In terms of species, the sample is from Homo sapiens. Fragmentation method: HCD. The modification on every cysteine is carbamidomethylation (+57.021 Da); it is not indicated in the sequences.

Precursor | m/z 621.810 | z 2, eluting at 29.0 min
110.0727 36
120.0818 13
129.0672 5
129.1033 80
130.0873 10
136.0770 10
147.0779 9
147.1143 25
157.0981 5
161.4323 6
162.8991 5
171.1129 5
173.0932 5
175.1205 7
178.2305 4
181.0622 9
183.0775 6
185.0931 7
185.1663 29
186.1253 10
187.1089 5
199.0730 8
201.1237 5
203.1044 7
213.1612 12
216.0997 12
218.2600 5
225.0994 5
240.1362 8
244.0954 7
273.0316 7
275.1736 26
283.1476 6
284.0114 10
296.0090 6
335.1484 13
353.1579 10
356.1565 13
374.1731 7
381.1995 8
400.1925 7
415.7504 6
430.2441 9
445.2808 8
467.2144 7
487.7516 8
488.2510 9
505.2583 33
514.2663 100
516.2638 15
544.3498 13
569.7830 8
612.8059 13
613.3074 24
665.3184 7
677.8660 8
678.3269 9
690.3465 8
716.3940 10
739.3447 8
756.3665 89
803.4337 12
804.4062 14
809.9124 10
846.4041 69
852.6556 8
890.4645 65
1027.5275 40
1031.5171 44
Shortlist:
1. SQHSSGDVGLGAK 0.99
PTMs: none
Formula: C50H83N17O20
Monoisotopic mass: 1241.6000 Da
Share of listed intensity explained: 47%
Cleavages seen: 8 of 12
Source protein: Protein Aster-C (GRAMD1C, Q8IYS0)
Taxon: Homo sapiens
Precursor neutral mass: 1241.605 Da
Peak assignments: imm H (110.0727); y1-H2O (129.1033); y1-NH3 (130.0873); y1 (147.1143); b2-NH3 (199.0730); y2-NH3 (201.1237); b2 (216.0997); y3 (275.1736); b3-H2O (335.1484); b3 (353.1579); y5 (445.2808); y11-H2O++ (505.2583); y11++ (514.2663); y6 (544.3498); y12-NH3++ (569.7830); parent-H2O++ (612.8059); y8 (716.3940); y9 (803.4337); y10 (890.4645); y11 (1027.5275)